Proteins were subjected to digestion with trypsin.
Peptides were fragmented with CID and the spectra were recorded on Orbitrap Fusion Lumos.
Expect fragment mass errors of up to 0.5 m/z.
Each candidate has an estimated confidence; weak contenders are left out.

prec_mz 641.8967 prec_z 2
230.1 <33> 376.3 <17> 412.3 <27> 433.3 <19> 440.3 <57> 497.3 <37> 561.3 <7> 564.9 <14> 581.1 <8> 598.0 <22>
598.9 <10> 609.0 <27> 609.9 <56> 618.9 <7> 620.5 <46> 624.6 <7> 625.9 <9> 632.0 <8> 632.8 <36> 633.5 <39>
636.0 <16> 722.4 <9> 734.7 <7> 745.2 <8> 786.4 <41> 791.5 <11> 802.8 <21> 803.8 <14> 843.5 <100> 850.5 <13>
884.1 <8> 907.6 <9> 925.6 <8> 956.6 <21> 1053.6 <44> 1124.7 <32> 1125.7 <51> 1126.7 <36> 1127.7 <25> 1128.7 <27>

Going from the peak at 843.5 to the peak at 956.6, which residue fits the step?
The step is 113.1; leucine or isoleucine (L/I) has residue mass 113.1 and matches it.

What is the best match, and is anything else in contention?
[+229.1629]-PIGPQQGK[+229.1629] (confidence 0.99)

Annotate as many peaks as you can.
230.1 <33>[unknown] 376.3 <17>[y1] 412.3 <27>[a2] 433.3 <19>[y2] 440.3 <57>[b2] 497.3 <37>[b3] 561.3 <7>[y3] 564.9 <14>[unknown] 581.1 <8>[unknown] 598.0 <22>[unknown]
598.9 <10>[unknown] 609.0 <27>[unknown] 609.9 <56>[unknown] 618.9 <7>[unknown] 620.5 <46>[unknown] 624.6 <7>[unknown] 625.9 <9>[unknown] 632.0 <8>[unknown] 632.8 <36>[precursor-H2O 2+] 633.5 <39>[unknown]
636.0 <16>[unknown] 722.4 <9>[b5] 734.7 <7>[unknown] 745.2 <8>[unknown] 786.4 <41>[y5] 791.5 <11>[unknown] 802.8 <21>[unknown] 803.8 <14>[unknown] 843.5 <100>[y6] 850.5 <13>[b6]
884.1 <8>[unknown] 907.6 <9>[b7] 925.6 <8>[unknown] 956.6 <21>[y7] 1053.6 <44>[unknown] 1124.7 <32>[unknown] 1125.7 <51>[unknown] 1126.7 <36>[unknown] 1127.7 <25>[unknown] 1128.7 <27>[unknown]